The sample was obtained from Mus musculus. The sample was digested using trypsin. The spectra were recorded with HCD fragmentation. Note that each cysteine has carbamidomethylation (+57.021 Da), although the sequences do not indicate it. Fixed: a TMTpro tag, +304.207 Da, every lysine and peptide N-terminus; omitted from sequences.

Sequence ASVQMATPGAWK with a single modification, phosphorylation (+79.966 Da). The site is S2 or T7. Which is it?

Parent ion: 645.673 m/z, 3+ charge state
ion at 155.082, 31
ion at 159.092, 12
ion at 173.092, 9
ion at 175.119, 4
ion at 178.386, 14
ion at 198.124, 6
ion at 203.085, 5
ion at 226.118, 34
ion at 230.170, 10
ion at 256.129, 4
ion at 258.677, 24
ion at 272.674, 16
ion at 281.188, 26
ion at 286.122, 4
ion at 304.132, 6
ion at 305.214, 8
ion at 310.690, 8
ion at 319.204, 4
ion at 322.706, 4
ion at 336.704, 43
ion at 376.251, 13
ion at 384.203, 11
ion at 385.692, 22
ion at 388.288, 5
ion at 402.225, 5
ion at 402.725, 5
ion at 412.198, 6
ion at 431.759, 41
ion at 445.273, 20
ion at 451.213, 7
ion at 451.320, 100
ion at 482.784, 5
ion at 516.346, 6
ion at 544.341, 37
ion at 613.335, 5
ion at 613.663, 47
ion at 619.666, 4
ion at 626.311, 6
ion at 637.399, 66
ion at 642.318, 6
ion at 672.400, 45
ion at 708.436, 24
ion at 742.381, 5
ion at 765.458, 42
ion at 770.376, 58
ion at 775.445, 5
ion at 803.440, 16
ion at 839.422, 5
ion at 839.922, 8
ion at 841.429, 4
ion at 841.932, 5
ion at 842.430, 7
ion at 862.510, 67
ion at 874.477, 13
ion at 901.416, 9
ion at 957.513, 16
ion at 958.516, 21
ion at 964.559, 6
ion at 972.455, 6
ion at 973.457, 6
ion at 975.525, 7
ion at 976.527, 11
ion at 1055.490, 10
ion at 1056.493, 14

The modification lies on S2, hence AS[+79.9663]VQMATPGAWK. The observation of b4 at 770.376, b5 at 901.416 and b6 at 972.455 is consistent with S2 and inconsistent with T7.

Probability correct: 0.99
Peak labels: 451.320 = y1; 637.399 = y2; 319.204 = y2++; 708.436 = y3; 765.458 = y4; 862.510 = y5; 431.759 = y5++; 376.251 = b1; 642.318 = b3; 770.376 = b4; 901.416 = b5; 972.455 = b6; 310.690 = y2-NH3++; 445.273 = b2-H3PO4; 544.341 = b3-H3PO4; 672.400 = b4-H3PO4; 803.440 = b5-H3PO4; 874.477 = b6-H3PO4; 975.525 = b7-H3PO4; 1055.490 = b7-H2O; 742.381 = a4; 155.082 = internal PG; 173.092 = internal AT; 203.085 = internal MA; 226.118 = internal PGA; 256.129 = internal TPG; 286.122 = internal MAT-H2O; 304.132 = internal MAT; 412.198 = internal PGAW; 159.092 = imm. W; 305.214 = tag ion; 973.457 = b6 isotope